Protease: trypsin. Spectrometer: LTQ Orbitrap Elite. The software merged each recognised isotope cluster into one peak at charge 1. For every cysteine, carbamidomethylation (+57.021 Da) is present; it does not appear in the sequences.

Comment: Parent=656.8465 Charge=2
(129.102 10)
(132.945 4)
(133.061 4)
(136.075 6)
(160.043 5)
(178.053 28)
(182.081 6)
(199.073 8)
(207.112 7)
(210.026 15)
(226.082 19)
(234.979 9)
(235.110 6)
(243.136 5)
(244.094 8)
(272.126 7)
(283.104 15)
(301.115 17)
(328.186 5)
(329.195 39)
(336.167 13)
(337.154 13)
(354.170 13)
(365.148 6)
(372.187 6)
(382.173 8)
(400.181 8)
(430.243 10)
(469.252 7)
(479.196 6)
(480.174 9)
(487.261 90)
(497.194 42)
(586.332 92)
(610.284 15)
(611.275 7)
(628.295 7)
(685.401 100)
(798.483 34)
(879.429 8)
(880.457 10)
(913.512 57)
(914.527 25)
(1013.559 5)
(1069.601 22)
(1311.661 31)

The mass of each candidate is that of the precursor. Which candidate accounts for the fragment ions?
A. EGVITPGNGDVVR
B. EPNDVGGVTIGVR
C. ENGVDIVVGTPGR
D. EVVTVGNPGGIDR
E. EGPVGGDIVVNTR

C
Matched b and y ions by option: 0 for A, 0 for B, 12 for C, 1 for D and 0 for E.

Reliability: 0.99
Annotation:
y7	685.401
y6	586.332
y5	487.261
y9	913.512
b5-H2O	497.194
y3	329.195
y8	798.483
y11	1069.601
b2-H2O	226.082
b3	301.115
b6-H2O	610.284
b3-H2O	283.104
y4	430.243
b4	400.181
b4-H2O	382.173
b2	244.094
internal-GVD	272.126
y5-H2O	469.252
b6-NH3	611.275
b6	628.295
a4	372.187
internal-VDI	328.186